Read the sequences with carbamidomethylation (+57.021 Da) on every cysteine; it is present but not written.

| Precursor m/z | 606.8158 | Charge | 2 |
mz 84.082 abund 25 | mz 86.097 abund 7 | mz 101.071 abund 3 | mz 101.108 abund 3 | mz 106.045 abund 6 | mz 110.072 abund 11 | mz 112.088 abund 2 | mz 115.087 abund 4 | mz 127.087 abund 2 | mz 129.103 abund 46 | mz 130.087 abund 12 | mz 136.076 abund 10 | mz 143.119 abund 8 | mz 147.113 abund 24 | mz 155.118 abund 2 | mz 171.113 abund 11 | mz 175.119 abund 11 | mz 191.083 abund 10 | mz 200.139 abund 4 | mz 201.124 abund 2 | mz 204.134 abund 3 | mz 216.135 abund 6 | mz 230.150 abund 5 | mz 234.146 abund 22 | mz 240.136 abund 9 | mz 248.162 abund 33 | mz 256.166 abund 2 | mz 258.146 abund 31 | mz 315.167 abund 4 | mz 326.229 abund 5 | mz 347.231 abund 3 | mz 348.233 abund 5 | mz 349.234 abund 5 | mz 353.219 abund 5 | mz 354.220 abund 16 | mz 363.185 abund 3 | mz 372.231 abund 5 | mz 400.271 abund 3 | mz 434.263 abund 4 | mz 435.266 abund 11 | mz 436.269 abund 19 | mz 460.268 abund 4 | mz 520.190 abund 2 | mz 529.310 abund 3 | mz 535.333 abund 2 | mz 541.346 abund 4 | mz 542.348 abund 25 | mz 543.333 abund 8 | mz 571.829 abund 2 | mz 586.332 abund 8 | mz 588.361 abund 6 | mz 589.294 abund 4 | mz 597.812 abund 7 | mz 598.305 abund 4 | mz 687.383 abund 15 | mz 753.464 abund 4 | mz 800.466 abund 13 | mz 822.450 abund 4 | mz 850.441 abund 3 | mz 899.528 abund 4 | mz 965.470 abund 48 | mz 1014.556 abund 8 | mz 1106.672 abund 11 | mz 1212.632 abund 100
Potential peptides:
#1 RVTATGTYDTK 0.99
PTMs: none
Elemental formula: C51H85N15O19
Monoisotopic mass: 1211.6146 Da
Matched intensity: 52%
Bond coverage: 6 of 10
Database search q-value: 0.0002
From protein: SURF1-like protein (SRIMR7_31935, A0ABY3Z901)
Location: 82-92
Species: Streptomyces rimosus
Precursor neutral mass: 1211.617 Da
Fragment ions:
mz 84.082 abund 25 <imm K-NH3> | mz 86.097 abund 7 <none> | mz 101.071 abund 3 <none> | mz 101.108 abund 3 <imm K> | mz 106.045 abund 6 <none> | mz 110.072 abund 11 <none> | mz 112.088 abund 2 <imm R-NH3> | mz 115.087 abund 4 <none> | mz 127.087 abund 2 <none> | mz 129.103 abund 46 <y1-H2O> | mz 130.087 abund 12 <y1-NH3> | mz 136.076 abund 10 <imm Y> | mz 143.119 abund 8 <none> | mz 147.113 abund 24 <y1> | mz 155.118 abund 2 <none> | mz 171.113 abund 11 <none> | mz 175.119 abund 11 <none> | mz 191.083 abund 10 <none> | mz 200.139 abund 4 <none> | mz 201.124 abund 2 <none> | mz 204.134 abund 3 <none> | mz 216.135 abund 6 <none> | mz 230.150 abund 5 <y2-H2O> | mz 234.146 abund 22 <none> | mz 240.136 abund 9 <none> | mz 248.162 abund 33 <y2> | mz 256.166 abund 2 <none> | mz 258.146 abund 31 <none> | mz 315.167 abund 4 <none> | mz 326.229 abund 5 <none> | mz 347.231 abund 3 <none> | mz 348.233 abund 5 <none> | mz 349.234 abund 5 <none> | mz 353.219 abund 5 <none> | mz 354.220 abund 16 <none> | mz 363.185 abund 3 <y3> | mz 372.231 abund 5 <none> | mz 400.271 abund 3 <none> | mz 434.263 abund 4 <none> | mz 435.266 abund 11 <none> | mz 436.269 abund 19 <none> | mz 460.268 abund 4 <none> | mz 520.190 abund 2 <none> | mz 529.310 abund 3 <b5> | mz 535.333 abund 2 <none> | mz 541.346 abund 4 <none> | mz 542.348 abund 25 <none> | mz 543.333 abund 8 <none> | mz 571.829 abund 2 <none> | mz 586.332 abund 8 <b6> | mz 588.361 abund 6 <none> | mz 589.294 abund 4 <none> | mz 597.812 abund 7 <p-H2O^2> | mz 598.305 abund 4 <p-NH3^2> | mz 687.383 abund 15 <b7> | mz 753.464 abund 4 <none> | mz 800.466 abund 13 <none> | mz 822.450 abund 4 <a8> | mz 850.441 abund 3 <b8> | mz 899.528 abund 4 <none> | mz 965.470 abund 48 <b9> | mz 1014.556 abund 8 <none> | mz 1106.672 abund 11 <none> | mz 1212.632 abund 100 <p>

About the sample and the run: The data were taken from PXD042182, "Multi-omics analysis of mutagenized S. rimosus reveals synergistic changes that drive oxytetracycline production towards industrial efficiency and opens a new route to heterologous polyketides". The sample derives from Streptomyces rimosus subsp. rimosus. Conditions of this sample: material: cells. The digest was prepared with trypsin. The data come from Q Exactive HF. Fragment m/z values are singly charged equivalents where a charge could be assigned, and as recorded otherwise.